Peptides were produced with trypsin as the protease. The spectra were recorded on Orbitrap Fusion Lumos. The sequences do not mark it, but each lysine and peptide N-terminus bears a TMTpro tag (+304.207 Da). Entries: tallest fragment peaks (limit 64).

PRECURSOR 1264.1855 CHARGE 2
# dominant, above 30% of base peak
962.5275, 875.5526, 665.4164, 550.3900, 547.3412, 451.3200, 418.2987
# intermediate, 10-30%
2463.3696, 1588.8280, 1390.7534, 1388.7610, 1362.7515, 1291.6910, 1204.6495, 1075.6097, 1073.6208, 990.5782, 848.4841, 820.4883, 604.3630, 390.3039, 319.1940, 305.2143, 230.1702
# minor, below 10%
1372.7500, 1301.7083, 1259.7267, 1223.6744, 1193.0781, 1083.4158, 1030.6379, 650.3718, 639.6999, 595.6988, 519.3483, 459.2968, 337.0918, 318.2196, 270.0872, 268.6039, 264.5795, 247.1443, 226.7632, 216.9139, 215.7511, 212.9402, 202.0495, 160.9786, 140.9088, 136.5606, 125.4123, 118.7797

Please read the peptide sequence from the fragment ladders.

The precursor appears at m/z 1264.1855 with charge 2+; its neutral mass is 2526.356 Da.

Here is the y series, read from the C-terminus and starting from water plus a proton (19.018):
y1 451.3200: +432.3022 = K(+304.21)
y2 550.3900: +99.0700 = V
y3 665.4164: +115.0264 = D
y5 875.5526: +210.1362 = a gap, perhaps L/I + P
y6 990.5782: +115.0256 = D
Interval from the last y ion to the full peptide (MH+): 1536.79 = a gap, left open

Reading the b ions from the N-terminus, with a proton (1.007) as the start:
b1 418.2987: +417.2914 = L/I with the terminal +304.21
b2 547.3412: +129.0425 = E
b3 604.3630: +57.0218 = G
b5 848.4841: +244.1211 = a gap, perhaps F + P, or L/I + M
b6 962.5275: +114.0434 = N
b7 1075.6097: +113.0822 = L/I
b8 1204.6495: +129.0398 = E
b9 1291.6910: +87.0415 = S
b10 1390.7534: +99.0624 = V

Across the two ladders, b 1390.7534 to the complement of y 990.5782: 147.04 = M(+15.99)

Reading, N- to C-terminus: LEG{244.1211}NLESVM(ox)D{210.1362}DVK (unresolved stretches are given as masses). L stands for leucine or isoleucine, which have the same mass.

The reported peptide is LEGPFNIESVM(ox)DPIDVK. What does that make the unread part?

PF accounts for the 244.1211 gap (calc. 244.121).
PI accounts for the 210.1362 gap (calc. 210.137).
The peptide's calculated mass is 2526.354 Da.

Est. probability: 99%
Peak assignments: whole tag = 305.21, a1 = 390.30, b1 = 418.30, y1 = 451.32, a2 = 519.35, b2 = 547.34, y2 = 550.39, b3 = 604.36, y3 = 665.42, a5 = 820.49, b5 = 848.48, y5 = 875.55, b6 = 962.53, y6 = 990.58, y7-CH4SO = 1073.62, b7 = 1075.61, b8 = 1204.65, b9 = 1291.69, a10 = 1362.75, b10-H2O = 1372.75, y10-CH4SO = 1388.76, b10 = 1390.75, b12-CH4SO = 1588.83